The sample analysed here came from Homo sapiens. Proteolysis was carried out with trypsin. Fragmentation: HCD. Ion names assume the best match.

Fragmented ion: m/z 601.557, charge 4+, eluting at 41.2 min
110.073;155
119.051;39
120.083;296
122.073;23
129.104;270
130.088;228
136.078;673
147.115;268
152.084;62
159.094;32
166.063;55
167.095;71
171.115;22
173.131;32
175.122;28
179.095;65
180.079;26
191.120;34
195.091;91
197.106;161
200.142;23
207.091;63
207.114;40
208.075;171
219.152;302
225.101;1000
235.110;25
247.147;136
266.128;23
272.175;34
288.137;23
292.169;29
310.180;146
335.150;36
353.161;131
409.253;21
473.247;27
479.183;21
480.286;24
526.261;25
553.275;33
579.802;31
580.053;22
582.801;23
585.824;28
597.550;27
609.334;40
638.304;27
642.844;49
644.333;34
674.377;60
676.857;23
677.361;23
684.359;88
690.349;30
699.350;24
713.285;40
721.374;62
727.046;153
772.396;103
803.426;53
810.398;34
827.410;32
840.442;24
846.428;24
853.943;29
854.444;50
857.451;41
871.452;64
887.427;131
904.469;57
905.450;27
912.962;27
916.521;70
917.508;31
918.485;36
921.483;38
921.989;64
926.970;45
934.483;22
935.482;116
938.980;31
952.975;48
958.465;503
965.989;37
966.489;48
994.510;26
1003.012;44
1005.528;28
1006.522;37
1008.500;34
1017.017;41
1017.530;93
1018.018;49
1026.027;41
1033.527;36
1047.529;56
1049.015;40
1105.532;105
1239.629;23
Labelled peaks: 147.115 -> y1 +K; 310.180 -> y2 +Y; 473.247 -> y3 +Y; 934.483 -> y7; 1005.528 -> y8 +A; 1239.629 -> y10 +SF; 676.857 -> y11 2+ +L; 1026.027 -> y17 2+; 684.359 -> y17 3+; 727.046 -> y18 3+ +Q; 579.802 -> y19 4+ +H; 225.101 -> b2 +SH; 353.161 -> b3 +Q; 638.304 -> b6 +GLD; 526.261 -> b9 2+ +RQE; 582.801 -> b10 2+ +L; 965.989 -> b17 2+; 644.333 -> b17 3+; 1047.529 -> b18 2+ +Y; 129.104 -> y1-H2O; 130.088 -> y1-NH3; 292.169 -> y2-H2O; 846.428 -> y6-NH3; 1017.017 -> y17-H2O 2+; 1017.530 -> y17-NH3 2+; 207.091 -> b2-H2O; 335.150 -> b3-H2O; 197.106 -> a2; 171.115 -> int. GL; 207.114 -> int. SF-CO; 235.110 -> int. SF; 266.128 -> int. HQ; 110.073 -> imm(H); 120.083 -> imm(F); 136.078 -> imm(Y); 580.053 -> y19 4+ iso1; 677.361 -> y11 2+ iso1; 966.489 -> b17 2+ iso1
Interpretation: SHQGLDRQELSFAARSFYYK (confidence 90%)
Mods: none | Explained intensity: 54% | From protein: Fatty acid synthase (FASN, P49327) | Location: 2407-2426 | Neutral mass: 2402.199 Da | Residues the ladder does not order: G4-D6, R7-E9, S11-F12, A14-F17